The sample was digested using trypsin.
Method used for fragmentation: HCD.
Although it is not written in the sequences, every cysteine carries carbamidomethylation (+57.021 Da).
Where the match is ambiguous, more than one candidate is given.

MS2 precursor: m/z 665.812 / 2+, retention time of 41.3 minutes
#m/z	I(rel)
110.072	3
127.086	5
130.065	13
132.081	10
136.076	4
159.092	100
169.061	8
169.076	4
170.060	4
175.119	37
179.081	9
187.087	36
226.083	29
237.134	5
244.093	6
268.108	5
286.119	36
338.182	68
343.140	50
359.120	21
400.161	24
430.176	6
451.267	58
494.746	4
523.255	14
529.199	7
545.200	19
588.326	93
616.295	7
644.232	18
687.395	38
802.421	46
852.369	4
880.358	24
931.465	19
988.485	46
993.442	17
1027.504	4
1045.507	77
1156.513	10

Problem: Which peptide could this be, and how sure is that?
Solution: (+42.01)-GWGGEDVHLYR
How sure: very strong, 99%

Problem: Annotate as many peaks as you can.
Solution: 159.09 = imm. W | 588.33 = y4+ | 1045.51 = y9+ | 338.18 = y2+ | 451.27 = y3+ | 343.14 = b3+ | 988.49 = y8+ | 802.42 = y6+ | 687.40 = y5+ | 175.12 = y1+ | 286.12 = b2+ | 226.08 = internal-GGE-H2O | 880.36 = b8+ | 400.16 = b4+ | 359.12 = internal-GGED | 931.47 = y7+ | 644.23 = b6+ | 993.44 = b9+ | 523.26 = y9++ | 1156.51 = b10+ | 616.30 = y10++ | 244.09 = internal-GGE | 268.11 = b2-H2O+ | 237.13 = internal-VH | 136.08 = imm. Y | 494.75 = y8++ | 852.37 = a8+ | 1027.50 = y9-H2O+ | 110.07 = imm. H

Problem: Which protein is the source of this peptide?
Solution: Chondroitin sulfate N-acetylgalactosaminyltransferase 1 (CSGALNACT1, Q8TDX6), residues 445 to 455; it is shared, with other genes numbering 1.

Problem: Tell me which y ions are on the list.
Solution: y1, y2, y3, y4, y5, y6, y7, y8, y9 and y10.